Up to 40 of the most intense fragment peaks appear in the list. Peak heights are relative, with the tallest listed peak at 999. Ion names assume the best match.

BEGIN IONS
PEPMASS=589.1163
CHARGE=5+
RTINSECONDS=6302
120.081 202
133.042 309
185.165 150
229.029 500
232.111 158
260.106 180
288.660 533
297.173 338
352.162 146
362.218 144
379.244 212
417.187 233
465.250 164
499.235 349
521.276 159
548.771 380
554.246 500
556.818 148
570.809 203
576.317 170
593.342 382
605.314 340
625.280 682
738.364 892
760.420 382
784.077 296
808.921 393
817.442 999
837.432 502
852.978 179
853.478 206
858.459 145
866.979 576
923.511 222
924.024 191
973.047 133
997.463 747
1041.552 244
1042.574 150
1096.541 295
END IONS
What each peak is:
417.19,y3 +H(+57.02)FG
554.25,y4 +H
625.28,y5 +A
738.36,y6 +L
837.43,y7 +V
997.46,y8 +C(+57.02)
499.24,y8²⁺
1096.54,y9 +V
548.77,y9²⁺
605.31,y10²⁺ +L
379.24,b3 +KLH
593.34,b5 +VD
297.17,b5²⁺
760.42,b13²⁺
817.44,b14²⁺ +N
866.98,b15²⁺ +V
923.51,b16²⁺ +L
973.05,b17²⁺ +V
362.22,b3-NH3
576.32,b5-NH3
288.66,b5-NH3²⁺
808.92,b14-NH3²⁺
858.46,b15-NH3²⁺
232.11,int(VC(+57.02)-CO)
260.11,int(VC(+57.02))
352.16,int(HVD)
120.08,immonium F
133.04,immonium C(cam)
Ranking:
* KLHVDPENFRLLGNVLVC(+57.02)VLAHH(+57.02)FG (moderate)
* KLHVDPENFRLLGNVLVC(+57.02)VLAH(+57.02)HFG (very low)
Precursor neutral mass: 2940.545 Da

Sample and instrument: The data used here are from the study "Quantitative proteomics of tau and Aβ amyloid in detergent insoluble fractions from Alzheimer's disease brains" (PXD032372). Material from Homo sapiens was analysed. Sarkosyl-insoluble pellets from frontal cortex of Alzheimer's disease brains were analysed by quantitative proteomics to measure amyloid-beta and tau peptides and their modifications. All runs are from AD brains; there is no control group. The enzyme used for digestion was Lys-N. Recorded with HCD fragmentation (instrument: Orbitrap Eclipse).